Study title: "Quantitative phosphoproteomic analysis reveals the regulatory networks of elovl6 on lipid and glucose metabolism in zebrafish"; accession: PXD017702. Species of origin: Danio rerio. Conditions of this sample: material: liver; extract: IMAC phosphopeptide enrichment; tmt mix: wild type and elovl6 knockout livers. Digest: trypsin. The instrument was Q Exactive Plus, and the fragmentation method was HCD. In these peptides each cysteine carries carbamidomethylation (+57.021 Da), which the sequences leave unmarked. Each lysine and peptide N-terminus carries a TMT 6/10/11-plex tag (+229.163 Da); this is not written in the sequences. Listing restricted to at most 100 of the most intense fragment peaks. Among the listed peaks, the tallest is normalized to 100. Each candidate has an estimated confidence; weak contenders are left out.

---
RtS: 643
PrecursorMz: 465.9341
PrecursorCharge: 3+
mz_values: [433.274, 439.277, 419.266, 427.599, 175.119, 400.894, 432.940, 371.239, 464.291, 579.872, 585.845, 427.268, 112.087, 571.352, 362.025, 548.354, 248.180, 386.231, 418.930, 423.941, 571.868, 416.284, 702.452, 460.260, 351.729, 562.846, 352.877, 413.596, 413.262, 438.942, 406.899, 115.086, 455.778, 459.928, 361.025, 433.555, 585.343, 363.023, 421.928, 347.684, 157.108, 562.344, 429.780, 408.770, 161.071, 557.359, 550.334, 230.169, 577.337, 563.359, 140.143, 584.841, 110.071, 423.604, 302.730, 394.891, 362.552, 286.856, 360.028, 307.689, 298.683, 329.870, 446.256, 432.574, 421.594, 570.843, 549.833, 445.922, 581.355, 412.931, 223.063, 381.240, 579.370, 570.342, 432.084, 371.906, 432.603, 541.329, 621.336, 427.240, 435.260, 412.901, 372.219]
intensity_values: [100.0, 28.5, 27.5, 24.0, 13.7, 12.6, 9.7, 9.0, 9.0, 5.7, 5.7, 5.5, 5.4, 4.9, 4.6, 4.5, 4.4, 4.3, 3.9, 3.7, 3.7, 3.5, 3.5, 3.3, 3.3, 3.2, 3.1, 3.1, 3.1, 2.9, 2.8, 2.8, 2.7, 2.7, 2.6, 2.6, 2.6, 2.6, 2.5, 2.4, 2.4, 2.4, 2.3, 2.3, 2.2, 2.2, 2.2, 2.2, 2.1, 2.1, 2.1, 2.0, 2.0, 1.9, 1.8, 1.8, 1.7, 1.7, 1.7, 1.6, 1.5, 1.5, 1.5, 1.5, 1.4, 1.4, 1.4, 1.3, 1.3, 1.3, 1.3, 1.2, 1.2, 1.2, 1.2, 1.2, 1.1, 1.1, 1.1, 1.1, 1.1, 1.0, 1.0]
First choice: KDRS(ph)PVR
Confidence: 80%
Precursor neutral mass: 1394.780 Da
Peak assignments: 433.274 (precursor-98^3) | 175.119 (y1) | 371.239 (y3) | 464.291 (b4-98^2) | 112.087 (immonium R-17) | 702.452 (b2) | 460.260 (precursor-17^3) | 351.729 (b2^2) | 459.928 (precursor-18^3) | 157.108 (y1-18) | 429.780 (b3^2) | 230.169 (tag ion) | 298.683 (y5-98^2)